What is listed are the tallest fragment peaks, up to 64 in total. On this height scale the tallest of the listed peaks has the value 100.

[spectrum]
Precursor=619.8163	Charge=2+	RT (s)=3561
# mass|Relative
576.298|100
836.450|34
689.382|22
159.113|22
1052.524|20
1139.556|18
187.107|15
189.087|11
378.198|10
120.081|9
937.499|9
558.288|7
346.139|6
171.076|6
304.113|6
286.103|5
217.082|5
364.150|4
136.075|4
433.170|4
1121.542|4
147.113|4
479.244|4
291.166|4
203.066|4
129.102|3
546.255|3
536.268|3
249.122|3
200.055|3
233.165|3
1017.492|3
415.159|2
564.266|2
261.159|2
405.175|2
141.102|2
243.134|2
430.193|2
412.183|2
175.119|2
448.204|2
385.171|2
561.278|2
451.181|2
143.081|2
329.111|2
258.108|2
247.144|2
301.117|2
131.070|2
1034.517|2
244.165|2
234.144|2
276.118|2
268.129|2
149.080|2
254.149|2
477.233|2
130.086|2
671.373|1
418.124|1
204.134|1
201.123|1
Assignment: VSN[Deamidated]TFLPTSGSK
Estimated confidence: 99%
Mass error: -0.8 ppm; Share of listed intensity explained: 85%; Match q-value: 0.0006; Order not shown by the fragments: none
Peak identities: 120.081 imm. F, 129.102 y1-H2O, 130.086 y1-NH3, 147.113 y1, 159.113 a2, 171.076 internal TS-H2O, 187.107 b2, 189.087 internal TS, 203.066 internal SN[Deamidated], 217.082 internal N[Deamidated]T, 233.165 internal FL-CO, 234.144 y2, 249.122 internal TF, 261.159 internal FL, 286.103 internal SN[Deamidated]T-H2O, 291.166 y3, 304.113 internal SN[Deamidated]T, 346.139 internal N[Deamidated]TF-H2O, 364.150 internal N[Deamidated]TF, 378.198 y4, 385.171 b4-H2O, 430.193 internal PTSGS, 451.181 internal SN[Deamidated]TF, 477.233 internal N[Deamidated]TFL, 479.244 y5, 558.288 y6-H2O, 561.278 y11-H2O 2+, 576.298 y6, 671.373 y7-H2O, 689.382 y7, 836.450 y8, 937.499 y9, 1034.517 y10-H2O, 1052.524 y10, 1121.542 y11-H2O, 1139.556 y11

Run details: The biological source of the sample is Marchantia polymorpha. Digestion was done with trypsin. MS instrument: Orbitrap Exploris 480 | fragmentation: HCD.